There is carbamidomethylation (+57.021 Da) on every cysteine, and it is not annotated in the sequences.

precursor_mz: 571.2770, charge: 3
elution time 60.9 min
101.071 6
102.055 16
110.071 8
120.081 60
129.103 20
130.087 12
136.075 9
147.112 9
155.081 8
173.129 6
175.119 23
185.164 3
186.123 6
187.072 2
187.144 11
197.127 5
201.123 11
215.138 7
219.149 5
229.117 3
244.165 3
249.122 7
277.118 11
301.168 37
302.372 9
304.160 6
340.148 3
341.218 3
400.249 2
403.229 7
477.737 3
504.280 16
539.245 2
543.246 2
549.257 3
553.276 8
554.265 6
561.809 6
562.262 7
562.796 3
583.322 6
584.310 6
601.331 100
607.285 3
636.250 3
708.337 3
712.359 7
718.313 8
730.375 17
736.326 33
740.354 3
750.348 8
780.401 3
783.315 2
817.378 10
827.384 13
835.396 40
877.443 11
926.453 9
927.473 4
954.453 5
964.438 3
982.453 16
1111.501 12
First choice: ETRYGEVFEPTVER 90%
Modified residues: none | Matched intensity: 70% | Backbone bonds with an ion: 9 of 13 | From protein: Tyrosine-protein kinase receptor UFO (AXL, P30530) | Position in protein: 478-491 | Taxon: Homo sapiens | Precursor neutral mass: 1710.809 Da | Stretches of unproven order: E1-G5
Ion assignments:
175.119: y1+
304.160: y2+
403.229: y3+
504.280: y4+
601.331: y5+
301.168: y5++
730.375: y6+
877.443: y7+
553.276: y9++
607.285: b5+
736.326: b6+
835.396: b7+
982.453: b8+
1111.501: b9+
583.322: y5-H2O+
584.310: y5-NH3+
712.359: y6-H2O+
718.313: b6-H2O+
817.378: b7-H2O+
102.055: a1+
173.129: int TV-CO
187.072: int GE
201.123: int TV
229.117: int EV
249.122: int FE-CO
277.118: int FE
120.081: imm. F
136.075: imm. Y

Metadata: Species of origin: Homo sapiens. The sample: material: cultured breast cancer cells. Enzyme used for proteolysis: trypsin. Frag. method: HCD.